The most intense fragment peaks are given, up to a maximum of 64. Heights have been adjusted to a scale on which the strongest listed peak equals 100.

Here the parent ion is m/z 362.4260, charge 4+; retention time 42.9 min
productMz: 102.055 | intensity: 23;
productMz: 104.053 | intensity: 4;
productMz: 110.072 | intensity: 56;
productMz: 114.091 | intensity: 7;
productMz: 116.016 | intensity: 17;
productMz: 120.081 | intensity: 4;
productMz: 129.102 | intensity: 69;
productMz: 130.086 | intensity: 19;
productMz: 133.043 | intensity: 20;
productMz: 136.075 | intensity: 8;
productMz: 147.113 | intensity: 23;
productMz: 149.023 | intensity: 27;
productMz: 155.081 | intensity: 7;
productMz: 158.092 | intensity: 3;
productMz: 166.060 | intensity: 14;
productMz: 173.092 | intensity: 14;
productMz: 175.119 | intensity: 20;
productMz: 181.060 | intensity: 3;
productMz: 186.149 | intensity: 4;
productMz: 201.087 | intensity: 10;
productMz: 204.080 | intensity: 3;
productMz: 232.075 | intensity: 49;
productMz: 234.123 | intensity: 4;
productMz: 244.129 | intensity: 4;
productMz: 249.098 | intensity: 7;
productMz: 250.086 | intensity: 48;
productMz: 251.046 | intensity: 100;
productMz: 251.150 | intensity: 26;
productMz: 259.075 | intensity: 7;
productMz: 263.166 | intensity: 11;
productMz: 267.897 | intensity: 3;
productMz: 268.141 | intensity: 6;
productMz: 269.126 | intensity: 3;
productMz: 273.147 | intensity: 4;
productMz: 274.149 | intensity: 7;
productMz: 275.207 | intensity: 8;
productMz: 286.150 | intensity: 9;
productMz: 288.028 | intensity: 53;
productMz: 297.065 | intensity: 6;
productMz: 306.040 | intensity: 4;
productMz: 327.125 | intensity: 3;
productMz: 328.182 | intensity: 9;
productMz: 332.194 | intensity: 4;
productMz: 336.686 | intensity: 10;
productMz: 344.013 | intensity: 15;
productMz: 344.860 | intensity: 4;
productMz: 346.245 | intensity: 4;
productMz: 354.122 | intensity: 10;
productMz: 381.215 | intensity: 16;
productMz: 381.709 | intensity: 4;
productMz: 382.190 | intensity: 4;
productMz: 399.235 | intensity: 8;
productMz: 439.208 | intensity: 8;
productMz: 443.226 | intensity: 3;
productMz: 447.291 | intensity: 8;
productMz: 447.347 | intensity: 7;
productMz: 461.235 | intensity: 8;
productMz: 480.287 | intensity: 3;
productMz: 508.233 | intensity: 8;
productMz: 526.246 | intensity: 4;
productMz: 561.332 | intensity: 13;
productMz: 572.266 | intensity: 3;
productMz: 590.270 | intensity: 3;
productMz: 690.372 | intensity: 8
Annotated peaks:
y1 147.113
y2 275.207
y3 346.245
y4 447.291
y5 561.332
y6 690.372
y7(2+) 381.215
y8(2+) 461.235
b2 251.150
b3 382.190
b4 439.208
b5 526.246
y1-18 129.102
y1-17 130.086
y6-18(2+) 336.686
y11-17(2+) 590.270
b5-18 508.233
Imm-E 102.055
Imm-M 104.053
Imm-H 110.072
Imm-C(cam) 133.043
Candidate: IHMGSC[+57.0215]AENTAKK
ID confidence: 99%
Mass error: -0.4 ppm
Matched intensity: 39%
Source protein: Acetyl-CoA acetyltransferase, mitochondrial (ACAT1, P24752)
Location: 191-203
Taxon: Homo sapiens
Neutral mass: 1445.675 Da

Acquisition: The sample was prepared from Homo sapiens. Protein cleavage by trypsin. Fragmented using HCD.